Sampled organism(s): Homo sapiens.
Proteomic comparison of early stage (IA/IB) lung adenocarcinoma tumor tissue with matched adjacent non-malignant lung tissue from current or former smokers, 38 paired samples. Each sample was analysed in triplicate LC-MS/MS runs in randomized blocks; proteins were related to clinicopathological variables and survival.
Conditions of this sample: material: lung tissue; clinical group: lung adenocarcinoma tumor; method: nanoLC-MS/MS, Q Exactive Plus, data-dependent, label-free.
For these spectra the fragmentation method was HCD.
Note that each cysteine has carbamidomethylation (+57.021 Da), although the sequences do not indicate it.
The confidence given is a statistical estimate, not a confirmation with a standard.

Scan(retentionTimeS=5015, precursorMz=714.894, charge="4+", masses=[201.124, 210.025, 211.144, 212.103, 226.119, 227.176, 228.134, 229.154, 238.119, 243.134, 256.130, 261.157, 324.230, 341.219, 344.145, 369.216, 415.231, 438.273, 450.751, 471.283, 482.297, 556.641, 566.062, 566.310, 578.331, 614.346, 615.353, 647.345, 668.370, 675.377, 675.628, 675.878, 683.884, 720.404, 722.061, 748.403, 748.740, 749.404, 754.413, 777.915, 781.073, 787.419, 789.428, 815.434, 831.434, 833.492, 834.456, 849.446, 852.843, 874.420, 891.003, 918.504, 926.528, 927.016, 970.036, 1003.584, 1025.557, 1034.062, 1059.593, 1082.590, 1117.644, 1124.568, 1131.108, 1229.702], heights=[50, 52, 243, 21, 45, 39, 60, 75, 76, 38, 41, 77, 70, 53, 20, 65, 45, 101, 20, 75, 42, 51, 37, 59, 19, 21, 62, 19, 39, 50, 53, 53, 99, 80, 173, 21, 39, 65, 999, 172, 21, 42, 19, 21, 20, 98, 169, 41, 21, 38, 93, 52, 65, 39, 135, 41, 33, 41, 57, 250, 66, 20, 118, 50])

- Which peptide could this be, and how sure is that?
  GTPIINPPQSAILGMHGIFDRPVAIGGK
Confidence in the match: 99%

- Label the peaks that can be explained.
  211.144 internal-PI, 212.103 internal-NP, 226.119 internal-PQ, 227.176 internal-II, 228.134 a3+, 238.119 b3-H2O+, 256.130 b3+, 261.157 y3+, 324.230 internal-PII, 341.219 a4+, 369.216 b4+, 438.273 internal-PIIN, 482.297 b5+, 556.641 y16+++, 578.331 b6-H2O+, 615.353 y12++, 675.377 b7-H2O+, 683.884 y13++, 722.061 y21+++, 749.404 y14++, 754.413 y22+++, 777.915 y15++, 834.456 y16++, 891.003 y17++, 918.504 b9+, 926.528 y18++, 970.036 y19++, 1025.557 y20-NH3++, 1034.062 y20++, 1059.593 y10+, 1082.590 y21++, 1131.108 y22++, 1229.702 y12+

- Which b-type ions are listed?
  b3, b4, b5 and b9.